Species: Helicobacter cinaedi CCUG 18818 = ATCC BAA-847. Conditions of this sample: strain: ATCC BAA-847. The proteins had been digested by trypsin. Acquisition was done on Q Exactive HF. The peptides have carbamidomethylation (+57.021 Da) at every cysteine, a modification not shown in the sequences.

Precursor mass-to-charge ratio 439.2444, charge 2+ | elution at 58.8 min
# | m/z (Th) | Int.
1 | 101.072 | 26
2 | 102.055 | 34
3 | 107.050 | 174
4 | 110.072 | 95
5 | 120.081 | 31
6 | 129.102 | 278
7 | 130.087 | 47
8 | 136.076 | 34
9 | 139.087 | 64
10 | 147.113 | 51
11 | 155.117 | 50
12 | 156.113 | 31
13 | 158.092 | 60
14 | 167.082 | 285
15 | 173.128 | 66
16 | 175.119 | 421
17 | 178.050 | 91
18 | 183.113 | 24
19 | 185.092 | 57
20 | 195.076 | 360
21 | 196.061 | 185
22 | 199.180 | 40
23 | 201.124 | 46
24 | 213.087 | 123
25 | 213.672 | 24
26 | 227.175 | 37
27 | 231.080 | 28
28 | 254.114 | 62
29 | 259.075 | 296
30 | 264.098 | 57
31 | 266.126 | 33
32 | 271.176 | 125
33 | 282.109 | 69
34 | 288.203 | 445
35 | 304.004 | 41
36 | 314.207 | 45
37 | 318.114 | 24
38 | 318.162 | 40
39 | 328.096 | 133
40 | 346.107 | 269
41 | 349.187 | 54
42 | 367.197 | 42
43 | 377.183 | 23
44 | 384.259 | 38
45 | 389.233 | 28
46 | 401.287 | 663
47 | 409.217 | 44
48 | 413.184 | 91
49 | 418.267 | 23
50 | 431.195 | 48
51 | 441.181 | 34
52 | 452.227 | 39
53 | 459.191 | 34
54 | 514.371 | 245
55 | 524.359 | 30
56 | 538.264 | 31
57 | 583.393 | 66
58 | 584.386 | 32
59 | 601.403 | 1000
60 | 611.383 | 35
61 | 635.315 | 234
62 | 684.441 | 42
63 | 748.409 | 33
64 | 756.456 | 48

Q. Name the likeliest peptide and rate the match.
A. EM[+15.9949]SLILR
Confidence: 99%
Other possibilities: none in contention

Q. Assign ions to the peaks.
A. 175.119 = y1, 288.203 = y2, 401.287 = y3, 514.371 = y4, 601.403 = y5, 158.092 = y1-NH3, 271.176 = y2-NH3, 384.259 = y3-NH3, 583.393 = y5-H2O, 684.441 = y6-CH4SO, 213.087 = b2-CH4SO, 259.075 = b2-H2O, 346.107 = b3-H2O, 459.191 = b4-H2O, 102.055 = a1, 173.128 = internal SL-CO, 183.113 = internal SL-H2O, 199.180 = internal LI-CO, 201.124 = internal SL, 227.175 = internal LI, 314.207 = internal SLI

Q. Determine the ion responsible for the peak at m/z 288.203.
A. The ion at m/z 288.203 is y2, corresponding to the last 2 residues (LR), charge 1+.

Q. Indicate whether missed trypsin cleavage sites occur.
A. Missed cleavages: none.

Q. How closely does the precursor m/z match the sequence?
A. The error is +0.4 ppm, given a calculated m/z of 439.2442.